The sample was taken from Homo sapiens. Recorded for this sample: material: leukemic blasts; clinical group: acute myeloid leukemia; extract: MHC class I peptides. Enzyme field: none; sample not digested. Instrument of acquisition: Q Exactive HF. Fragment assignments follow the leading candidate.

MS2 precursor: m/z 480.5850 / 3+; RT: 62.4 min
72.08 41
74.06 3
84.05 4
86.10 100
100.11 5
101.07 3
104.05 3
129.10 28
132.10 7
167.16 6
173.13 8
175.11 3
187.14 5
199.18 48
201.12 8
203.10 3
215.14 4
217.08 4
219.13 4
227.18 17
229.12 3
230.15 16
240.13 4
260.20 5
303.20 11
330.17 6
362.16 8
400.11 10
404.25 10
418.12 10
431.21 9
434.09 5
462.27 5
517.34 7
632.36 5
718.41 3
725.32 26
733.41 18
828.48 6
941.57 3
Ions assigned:
y1 +L: 132.10
y2 +K: 260.20
b2 +VE: 229.12
b6^2: 362.16
a2: 201.12
a3: 330.17
imm(V): 72.08
imm(E-H2O): 84.05
imm(L/I): 86.10
imm(Q): 101.07
Putative peptide: VEEHLDSEIQKL
Posterior probability: 90%
Modifications: none
Molecular formula: C62H102N16O23
Calculated mass: 1438.7304 Da
Precursor error: +1.9 ppm
Share of listed intensity explained: 39%
Cleavages seen: 4 of 11
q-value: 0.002
From protein: Thioredoxin domain-containing protein 9 (TXNDC9, O14530)
Position in protein: 25-36
Taxon: Homo sapiens
Neutral mass: 1438.733 Da